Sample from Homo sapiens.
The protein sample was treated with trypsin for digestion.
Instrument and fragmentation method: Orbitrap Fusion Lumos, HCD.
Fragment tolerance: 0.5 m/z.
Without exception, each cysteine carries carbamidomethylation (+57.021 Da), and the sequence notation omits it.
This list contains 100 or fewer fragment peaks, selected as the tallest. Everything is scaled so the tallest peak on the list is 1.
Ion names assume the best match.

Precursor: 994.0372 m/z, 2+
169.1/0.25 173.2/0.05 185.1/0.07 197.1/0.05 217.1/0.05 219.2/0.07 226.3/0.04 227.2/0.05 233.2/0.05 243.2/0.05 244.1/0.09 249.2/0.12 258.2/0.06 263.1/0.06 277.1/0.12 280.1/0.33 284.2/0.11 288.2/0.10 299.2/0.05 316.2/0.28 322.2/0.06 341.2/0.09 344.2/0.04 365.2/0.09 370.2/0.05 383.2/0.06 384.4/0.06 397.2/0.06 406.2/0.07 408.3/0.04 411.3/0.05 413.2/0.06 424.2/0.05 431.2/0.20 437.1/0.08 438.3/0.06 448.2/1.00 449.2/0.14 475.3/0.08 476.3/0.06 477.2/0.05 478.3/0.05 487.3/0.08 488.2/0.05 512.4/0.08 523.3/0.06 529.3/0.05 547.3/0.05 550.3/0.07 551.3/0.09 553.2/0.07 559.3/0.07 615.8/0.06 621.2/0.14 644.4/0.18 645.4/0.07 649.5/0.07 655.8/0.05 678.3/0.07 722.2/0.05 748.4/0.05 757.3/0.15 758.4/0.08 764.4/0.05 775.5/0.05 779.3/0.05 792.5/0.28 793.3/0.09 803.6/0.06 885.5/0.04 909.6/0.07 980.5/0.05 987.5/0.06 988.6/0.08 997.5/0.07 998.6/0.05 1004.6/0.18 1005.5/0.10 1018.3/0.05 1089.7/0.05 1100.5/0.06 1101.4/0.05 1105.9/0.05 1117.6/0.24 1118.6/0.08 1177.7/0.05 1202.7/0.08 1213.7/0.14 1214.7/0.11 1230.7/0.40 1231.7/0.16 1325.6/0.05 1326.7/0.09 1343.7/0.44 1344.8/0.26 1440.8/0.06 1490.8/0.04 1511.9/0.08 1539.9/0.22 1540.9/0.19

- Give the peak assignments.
  233.2 -> b_2-18; 263.1 -> y_2-17; 280.1 -> y_2; 322.2 -> b_3; 431.2 -> y_4-17; 448.2 -> y_4; 449.2 -> y_4 isotope; 529.3 -> y_5-18; 547.3 -> y_5; 550.3 -> b_5; 621.2 -> b_6; 644.4 -> y_6; 645.4 -> y_6 isotope; 678.3 -> b_7; 757.3 -> y_7; 758.4 -> y_7 isotope; 764.4 -> a_8; 775.5 -> b_8-17; 792.5 -> b_8; 793.3 -> b_8 isotope; 987.5 -> b_10-17; 1004.6 -> b_10; 1005.5 -> b_10 isotope; 1100.5 -> b_11-17; 1101.4 -> b_11-17 isotope; 1117.6 -> b_11; 1118.6 -> b_11 isotope; 1177.7 -> y_11-18; 1202.7 -> a_12; 1213.7 -> b_12-17; 1214.7 -> b_12-17 isotope; 1230.7 -> b_12; 1231.7 -> b_12 isotope; 1326.7 -> b_13-17; 1343.7 -> b_13; 1344.8 -> b_13 isotope; 1440.8 -> b_14; 1511.9 -> a_15; 1539.9 -> b_15; 1540.9 -> b_15 isotope

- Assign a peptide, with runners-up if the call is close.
  HIADLAGNPDLILPVPAFN
Match confidence: 99%
Runners-up: none found

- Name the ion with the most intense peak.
  m/z 448.2 is identified as y_4, representing the last 4 residues (PAFN), charge 1+.